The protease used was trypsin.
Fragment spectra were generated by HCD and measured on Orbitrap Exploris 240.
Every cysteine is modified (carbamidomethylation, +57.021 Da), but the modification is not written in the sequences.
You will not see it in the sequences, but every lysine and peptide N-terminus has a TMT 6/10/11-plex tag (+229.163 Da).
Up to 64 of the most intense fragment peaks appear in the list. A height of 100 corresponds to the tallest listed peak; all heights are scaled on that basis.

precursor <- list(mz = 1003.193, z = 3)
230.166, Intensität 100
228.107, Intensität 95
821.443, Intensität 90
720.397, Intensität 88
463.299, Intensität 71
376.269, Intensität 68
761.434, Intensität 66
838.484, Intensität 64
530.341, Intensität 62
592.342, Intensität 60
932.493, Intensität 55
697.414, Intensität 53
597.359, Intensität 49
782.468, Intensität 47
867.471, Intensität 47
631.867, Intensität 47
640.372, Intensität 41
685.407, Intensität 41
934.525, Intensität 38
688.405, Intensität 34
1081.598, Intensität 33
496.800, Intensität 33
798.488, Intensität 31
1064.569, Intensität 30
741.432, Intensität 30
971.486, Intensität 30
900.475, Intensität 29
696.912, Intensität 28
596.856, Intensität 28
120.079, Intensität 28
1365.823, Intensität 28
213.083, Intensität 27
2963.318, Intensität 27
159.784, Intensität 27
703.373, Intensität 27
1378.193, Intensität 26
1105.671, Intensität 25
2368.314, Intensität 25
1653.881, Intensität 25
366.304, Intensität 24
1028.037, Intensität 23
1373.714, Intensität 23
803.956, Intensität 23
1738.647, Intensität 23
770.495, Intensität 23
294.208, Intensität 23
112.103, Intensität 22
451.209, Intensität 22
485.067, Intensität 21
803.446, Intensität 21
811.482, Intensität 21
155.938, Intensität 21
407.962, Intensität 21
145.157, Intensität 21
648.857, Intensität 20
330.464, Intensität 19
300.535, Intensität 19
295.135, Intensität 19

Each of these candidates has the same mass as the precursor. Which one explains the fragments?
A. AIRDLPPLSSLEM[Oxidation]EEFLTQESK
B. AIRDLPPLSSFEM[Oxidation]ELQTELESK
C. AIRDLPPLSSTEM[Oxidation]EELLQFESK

A, that is, AIRDLPPLSSLEM[Oxidation]EEFLTQESK. Matched b and y ions per candidate: 15 for A, 9 for B and 10 for C.

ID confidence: confident, 99%
Interpreted peaks: 376.269 y1 +K; 463.299 y2 +S; 592.342 y3 +E; 720.397 y4 +Q; 821.443 y5 +T; 934.525 y6 +L; 1081.598 y7 +F; 685.407 b4; 798.488 b5 +L; 496.800 b7²⁺ +PP; 1105.671 b8 +L; 596.856 b9²⁺ +S; 640.372 b10²⁺ +S; 696.912 b11²⁺ +L; 761.434 b12²⁺ +E; 703.373 y4-NH3; 1064.569 y7-NH3; 688.405 b11-NH3²⁺; 770.495 a5; 120.079 F immonium; 230.166 intact tag